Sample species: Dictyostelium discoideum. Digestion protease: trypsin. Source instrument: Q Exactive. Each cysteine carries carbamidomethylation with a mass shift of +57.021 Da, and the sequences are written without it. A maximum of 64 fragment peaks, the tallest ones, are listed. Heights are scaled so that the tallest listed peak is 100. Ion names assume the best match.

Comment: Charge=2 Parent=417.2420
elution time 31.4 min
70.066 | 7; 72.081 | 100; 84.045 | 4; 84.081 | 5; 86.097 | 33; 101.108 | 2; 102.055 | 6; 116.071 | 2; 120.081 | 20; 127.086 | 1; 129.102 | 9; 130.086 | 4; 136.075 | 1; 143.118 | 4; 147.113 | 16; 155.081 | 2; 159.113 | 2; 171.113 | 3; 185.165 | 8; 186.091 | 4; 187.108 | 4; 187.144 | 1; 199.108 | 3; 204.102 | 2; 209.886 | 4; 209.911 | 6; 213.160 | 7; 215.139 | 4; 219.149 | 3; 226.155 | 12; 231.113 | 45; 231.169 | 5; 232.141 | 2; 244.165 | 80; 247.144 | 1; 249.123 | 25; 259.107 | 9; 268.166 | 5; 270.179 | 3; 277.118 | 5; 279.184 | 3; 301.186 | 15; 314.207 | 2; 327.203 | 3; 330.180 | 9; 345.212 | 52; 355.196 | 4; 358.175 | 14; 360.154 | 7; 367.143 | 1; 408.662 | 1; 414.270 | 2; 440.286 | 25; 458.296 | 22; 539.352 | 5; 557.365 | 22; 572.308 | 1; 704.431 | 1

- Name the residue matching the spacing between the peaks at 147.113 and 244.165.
  Difference 97.052, in line with proline (P) (residue mass 97.053).

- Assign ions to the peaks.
  147.113 is y1, 244.165 is y2, 345.212 is y3, 458.296 is y4, 557.365 is y5, 279.184 is y5++, 704.431 is y6, 277.118 is b2, 129.102 is y1-H2O, 130.086 is y1-NH3, 226.155 is y2-H2O, 327.203 is y3-H2O, 440.286 is y4-H2O, 539.352 is y5-H2O, 270.179 is y5-H2O++, 259.107 is b2-H2O, 358.175 is b3-H2O, 572.308 is b5-H2O, 102.055 is a1, 249.123 is a2, 171.113 is int(TP-CO), 185.165 is int(VL-CO), 187.144 is int(LT-CO), 199.108 is int(TP), 213.160 is int(VL), 215.139 is int(LT), 219.149 is int(FV-CO), 247.144 is int(FV), 314.207 is int(VLT), 70.066 is P immonium, 72.081 is V immonium, 84.045 is E-H2O immonium, 84.081 is K-NH3 immonium, 86.097 is L/I immonium, 101.108 is K immonium, 120.081 is F immonium

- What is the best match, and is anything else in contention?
  EFVLTPK, confident